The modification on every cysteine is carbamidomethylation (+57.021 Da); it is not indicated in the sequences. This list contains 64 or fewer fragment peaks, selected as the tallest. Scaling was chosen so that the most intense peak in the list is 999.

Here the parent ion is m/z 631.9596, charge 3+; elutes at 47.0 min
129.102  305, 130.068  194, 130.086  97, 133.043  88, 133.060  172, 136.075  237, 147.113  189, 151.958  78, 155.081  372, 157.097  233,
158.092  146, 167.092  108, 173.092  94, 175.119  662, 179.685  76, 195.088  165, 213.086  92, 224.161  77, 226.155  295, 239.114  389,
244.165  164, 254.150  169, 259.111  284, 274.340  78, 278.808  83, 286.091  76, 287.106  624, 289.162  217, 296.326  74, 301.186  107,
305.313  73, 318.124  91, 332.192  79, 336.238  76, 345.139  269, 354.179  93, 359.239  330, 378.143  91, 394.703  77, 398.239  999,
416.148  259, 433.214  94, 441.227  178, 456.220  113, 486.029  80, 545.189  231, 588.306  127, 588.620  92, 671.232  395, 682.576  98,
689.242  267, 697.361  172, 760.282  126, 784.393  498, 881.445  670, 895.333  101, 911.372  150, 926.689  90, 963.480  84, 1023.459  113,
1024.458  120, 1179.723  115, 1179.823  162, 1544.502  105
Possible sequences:
#1 [+26.0157]-MEEESGAPGVPSGNGAPGPK: strong, 85%
PTMs: an acetaldehyde adduct on the N-terminus; Explained intensity: 57%; Bond coverage: 12 of 19; Source protein: Heterogeneous nuclear ribonucleoprotein M (HNRNPM, P52272); Location: 18-37; Protein's organism: Homo sapiens; Measured neutral mass: 1892.857 Da; Residues whose order the peaks leave open: M1-E2, S5-G6, P8-V10, G13-A16
Fragment ions:
129.102  305 y_1-H2O, 130.068  194 a_1, 130.086  97 y_1-NH3, 133.043  88 ?, 133.060  172 ?, 136.075  237 ?, 147.113  189 y_1, 151.958  78 ?, 155.081  372 int(PG), 157.097  233 int(GV),
158.092  146 ?, 167.092  108 ?, 173.092  94 ?, 175.119  662 ?, 179.685  76 ?, 195.088  165 ?, 213.086  92 ?, 224.161  77 ?, 226.155  295 y_2-H2O, 239.114  389 ?,
244.165  164 y_2, 254.150  169 int(PGV), 259.111  284 a_2, 274.340  78 ?, 278.808  83 ?, 286.091  76 ?, 287.106  624 b_2, 289.162  217 ?, 296.326  74 ?, 301.186  107 y_3,
305.313  73 ?, 318.124  91 ?, 332.192  79 ?, 336.238  76 ?, 345.139  269 int(ESGA), 354.179  93 ?, 359.239  330 ?, 378.143  91 ?, 394.703  77 ?, 398.239  999 y_4,
416.148  259 b_3, 433.214  94 ?, 441.227  178 y_10 2+, 456.220  113 ?, 486.029  80 ?, 545.189  231 b_4, 588.306  127 ?, 588.620  92 ?, 671.232  395 b_6-H2O, 682.576  98 ?,
689.242  267 b_6, 697.361  172 y_8, 760.282  126 b_7, 784.393  498 y_9, 881.445  670 y_10, 895.333  101 ?, 911.372  150 ?, 926.689  90 ?, 963.480  84 y_11-NH3, 1023.459  113 ?,
1024.458  120 ?, 1179.723  115 ?, 1179.823  162 ?, 1544.502  105 ?

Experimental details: Source species: Homo sapiens. Sample details: strain: OCI-AML5; material: cells. Peptides were produced with trypsin as the protease. These are HCD spectra acquired on Q Exactive HF.